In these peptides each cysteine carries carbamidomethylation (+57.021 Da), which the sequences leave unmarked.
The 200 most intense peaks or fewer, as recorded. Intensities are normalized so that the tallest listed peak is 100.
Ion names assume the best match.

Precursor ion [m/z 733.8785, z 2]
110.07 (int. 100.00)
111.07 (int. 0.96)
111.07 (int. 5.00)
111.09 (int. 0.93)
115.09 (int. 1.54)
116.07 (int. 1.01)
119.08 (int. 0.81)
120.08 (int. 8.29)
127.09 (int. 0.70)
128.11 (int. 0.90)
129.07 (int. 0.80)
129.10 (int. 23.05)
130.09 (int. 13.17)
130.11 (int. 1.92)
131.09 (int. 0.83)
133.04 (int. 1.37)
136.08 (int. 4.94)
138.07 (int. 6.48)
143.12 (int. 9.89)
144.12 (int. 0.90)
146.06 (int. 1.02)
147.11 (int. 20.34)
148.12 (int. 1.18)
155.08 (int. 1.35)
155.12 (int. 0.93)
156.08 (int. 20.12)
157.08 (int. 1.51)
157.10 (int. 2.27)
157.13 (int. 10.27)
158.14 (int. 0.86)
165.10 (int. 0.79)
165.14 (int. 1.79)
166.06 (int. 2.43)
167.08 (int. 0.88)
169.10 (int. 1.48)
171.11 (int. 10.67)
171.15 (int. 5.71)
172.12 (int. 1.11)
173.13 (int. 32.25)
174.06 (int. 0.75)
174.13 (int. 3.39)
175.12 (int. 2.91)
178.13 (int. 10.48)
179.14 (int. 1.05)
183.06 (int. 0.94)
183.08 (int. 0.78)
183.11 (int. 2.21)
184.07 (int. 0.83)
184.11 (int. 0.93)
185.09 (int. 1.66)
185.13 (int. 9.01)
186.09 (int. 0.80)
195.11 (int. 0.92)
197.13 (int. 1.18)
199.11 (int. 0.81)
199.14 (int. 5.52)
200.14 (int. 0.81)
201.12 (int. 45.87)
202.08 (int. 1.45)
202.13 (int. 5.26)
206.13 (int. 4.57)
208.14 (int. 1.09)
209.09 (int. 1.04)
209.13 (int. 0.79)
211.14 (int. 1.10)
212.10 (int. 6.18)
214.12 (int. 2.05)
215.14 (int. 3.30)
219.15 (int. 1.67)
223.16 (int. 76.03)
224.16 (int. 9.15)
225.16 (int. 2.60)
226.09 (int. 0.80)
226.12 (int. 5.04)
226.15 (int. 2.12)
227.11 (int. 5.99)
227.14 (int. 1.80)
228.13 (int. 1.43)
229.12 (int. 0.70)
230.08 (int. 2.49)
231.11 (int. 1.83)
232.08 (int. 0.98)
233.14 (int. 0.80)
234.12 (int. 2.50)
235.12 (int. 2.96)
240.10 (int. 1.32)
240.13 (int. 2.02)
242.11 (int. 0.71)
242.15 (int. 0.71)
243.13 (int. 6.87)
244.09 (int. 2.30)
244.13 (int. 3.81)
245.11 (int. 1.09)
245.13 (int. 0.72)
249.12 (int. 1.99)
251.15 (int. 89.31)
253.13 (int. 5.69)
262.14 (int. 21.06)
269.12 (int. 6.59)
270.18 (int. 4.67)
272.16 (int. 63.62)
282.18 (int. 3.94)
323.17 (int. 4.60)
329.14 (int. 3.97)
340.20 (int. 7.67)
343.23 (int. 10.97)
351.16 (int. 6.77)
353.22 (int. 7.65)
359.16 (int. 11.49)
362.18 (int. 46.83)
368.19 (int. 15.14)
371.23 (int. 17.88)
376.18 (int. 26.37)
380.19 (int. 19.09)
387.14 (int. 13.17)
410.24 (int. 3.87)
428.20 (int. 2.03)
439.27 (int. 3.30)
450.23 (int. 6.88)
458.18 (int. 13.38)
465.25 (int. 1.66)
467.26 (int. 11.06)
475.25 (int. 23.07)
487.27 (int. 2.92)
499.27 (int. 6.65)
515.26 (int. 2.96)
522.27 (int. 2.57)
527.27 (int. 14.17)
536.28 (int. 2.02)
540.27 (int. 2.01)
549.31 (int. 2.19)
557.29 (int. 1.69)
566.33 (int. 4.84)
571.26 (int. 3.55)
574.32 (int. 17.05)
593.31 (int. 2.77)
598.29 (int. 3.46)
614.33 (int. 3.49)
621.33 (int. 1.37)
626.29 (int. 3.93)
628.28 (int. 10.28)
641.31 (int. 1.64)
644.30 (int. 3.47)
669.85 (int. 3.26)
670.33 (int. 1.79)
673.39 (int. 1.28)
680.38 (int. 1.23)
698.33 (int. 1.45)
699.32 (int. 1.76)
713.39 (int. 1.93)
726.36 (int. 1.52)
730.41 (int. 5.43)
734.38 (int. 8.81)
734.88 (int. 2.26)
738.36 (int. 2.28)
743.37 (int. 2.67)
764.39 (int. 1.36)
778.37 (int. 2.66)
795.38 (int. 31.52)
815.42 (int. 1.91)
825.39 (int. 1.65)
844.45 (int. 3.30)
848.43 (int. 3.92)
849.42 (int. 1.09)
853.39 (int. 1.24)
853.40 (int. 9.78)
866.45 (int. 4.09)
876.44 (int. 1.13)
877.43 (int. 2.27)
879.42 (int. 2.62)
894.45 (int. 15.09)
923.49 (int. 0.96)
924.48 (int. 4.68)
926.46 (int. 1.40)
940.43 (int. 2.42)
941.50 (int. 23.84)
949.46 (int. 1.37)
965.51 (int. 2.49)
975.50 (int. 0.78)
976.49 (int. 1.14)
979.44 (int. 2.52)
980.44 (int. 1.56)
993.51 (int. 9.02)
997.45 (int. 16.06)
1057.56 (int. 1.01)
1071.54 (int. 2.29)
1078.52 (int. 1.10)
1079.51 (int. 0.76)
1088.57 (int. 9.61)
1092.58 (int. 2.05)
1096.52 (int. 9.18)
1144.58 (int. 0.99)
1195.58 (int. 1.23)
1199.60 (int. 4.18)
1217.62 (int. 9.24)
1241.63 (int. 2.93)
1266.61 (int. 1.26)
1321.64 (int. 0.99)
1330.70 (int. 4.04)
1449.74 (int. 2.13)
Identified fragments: 110.07 = imm(H) | 272.16 = b3 | 201.12 = b2 | 173.13 = a2 | 156.08 = y1 | 371.23 = b4 | 997.45 = y11 | 458.18 = y4 | 387.14 = y3 | 343.23 = a4 | 628.28 = y6 | 853.40 = y9 | 1096.52 = y12 | 353.22 = b4-H2O | 138.07 = y1-H2O | 227.11 = y2 | 202.13 = b2 13C | 226.12 = int(GPA) | 111.07 = imm(H) 13C | 270.18 = int(VAV) | 410.24 = int(PAGLA) | 244.13 = int(VGS) | 571.26 = y5 | 598.29 = y13++ | 174.13 = a2 13C | 979.44 = y11-H2O | 940.43 = y10 | 183.11 = b2-H2O | 699.32 = y7 | 980.44 = y11-H2O 13C | 157.08 = y1 13C | 202.08 = int(GSG) | 133.04 = imm(C(cam)) | 1195.58 = y13 | 184.07 = int(GSG-H2O) | 245.13 = int(VGS) 13C | 242.11 = int(SGP) | 242.15 = int(AGL)
Suggested sequence: TVAVVGSGPAGLACAH, probability 0.90
Modifications: only the fixed ones | Molecular formula: C62H103N19O20S | Calculated mass: 1465.7347 Da | Precursor mass error: +5.2 ppm | Matched intensity: 33% | Bond coverage: 13 of 15 | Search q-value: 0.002 | Cleavage: one end was not made by the enzyme | Residues whose order the peaks leave open: T1-V2, G8-P9

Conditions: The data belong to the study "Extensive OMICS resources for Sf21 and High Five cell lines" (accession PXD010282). Species in the dataset: Spodoptera frugiperda and Trichoplusia ni. The sample: strain: Sf21; material: cells; extract: tryptic peptides, high pH reversed-phase prefractionated; method: MaxQuant Andromeda peak list, HCD FTMS. The digesting enzyme was trypsin. Peaks come from MaxQuant's processed lists, in which most multiply charged fragments are given as 1+.